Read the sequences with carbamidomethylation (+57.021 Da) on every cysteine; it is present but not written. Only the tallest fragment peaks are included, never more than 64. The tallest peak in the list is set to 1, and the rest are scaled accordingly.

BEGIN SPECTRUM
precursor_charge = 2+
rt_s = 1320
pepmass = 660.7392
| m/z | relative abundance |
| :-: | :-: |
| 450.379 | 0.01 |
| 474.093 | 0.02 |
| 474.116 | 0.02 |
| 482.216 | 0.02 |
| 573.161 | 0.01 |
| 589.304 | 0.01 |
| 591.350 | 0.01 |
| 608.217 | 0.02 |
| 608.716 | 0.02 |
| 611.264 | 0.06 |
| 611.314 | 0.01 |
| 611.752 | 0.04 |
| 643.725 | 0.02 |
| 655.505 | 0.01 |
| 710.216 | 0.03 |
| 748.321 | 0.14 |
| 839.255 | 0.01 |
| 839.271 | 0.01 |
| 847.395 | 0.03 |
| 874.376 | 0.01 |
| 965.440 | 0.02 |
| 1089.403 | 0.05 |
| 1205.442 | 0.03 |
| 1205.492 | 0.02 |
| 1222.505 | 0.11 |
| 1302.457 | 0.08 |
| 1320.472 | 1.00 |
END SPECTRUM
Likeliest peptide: DDY[Phospho]VHEFCR
Confidence in the match: 99%
Close rivals: none
Modified residues: phosphorylation on Y3
Calculated monoisotopic mass: 1319.4642 Da
Matched intensity: 75%
Cleavages seen: 5 of 8
From protein: NEDD8-activating enzyme E1 regulatory subunit (NAE1, Q13564)
Neutral mass: 1319.464 Da
Annotation:
ion	m/z
b3	474.093
y3	482.216
b4	573.161
y4	611.264
precursor-H3PO4^2	611.752
b5	710.216
y5	748.321
b6	839.255
y6	847.395
y8	1205.442
precursor	1320.472

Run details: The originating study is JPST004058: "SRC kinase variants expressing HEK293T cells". Origin (species): Homo sapiens. The sample: strain: HEK293T; material: cell lysate; extract: TiO2 phosphopeptide enrichment. Protein digestion was performed with trypsin.